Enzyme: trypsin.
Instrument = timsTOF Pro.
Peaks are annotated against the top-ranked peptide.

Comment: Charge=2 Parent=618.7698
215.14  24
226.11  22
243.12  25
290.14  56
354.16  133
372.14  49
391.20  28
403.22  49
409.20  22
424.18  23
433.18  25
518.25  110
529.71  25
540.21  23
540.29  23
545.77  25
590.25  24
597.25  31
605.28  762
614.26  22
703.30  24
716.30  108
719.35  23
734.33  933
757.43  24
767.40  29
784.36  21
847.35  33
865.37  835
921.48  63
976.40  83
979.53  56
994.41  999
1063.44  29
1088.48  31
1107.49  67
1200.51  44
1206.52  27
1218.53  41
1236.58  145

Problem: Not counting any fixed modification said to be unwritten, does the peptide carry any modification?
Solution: Negative.

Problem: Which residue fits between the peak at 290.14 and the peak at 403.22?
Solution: With a residue mass of 113.08, leucine or isoleucine (L/I) matches the gap of 113.08.

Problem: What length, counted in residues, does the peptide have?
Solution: 10 residues long.

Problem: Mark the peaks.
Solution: a2 = 215.14, y2 = 290.14, b3-H2O = 354.16, y3 = 403.22, y7-H2O++ = 424.18, y7++ = 433.18, y4 = 518.25, y5 = 605.28, b5-H2O = 614.26, y6 = 734.33, y7-H2O = 847.35, y7 = 865.37, y8-H2O = 976.40, y8 = 994.41, y9 = 1107.49

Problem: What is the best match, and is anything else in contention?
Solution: ELEMESDLDR 99%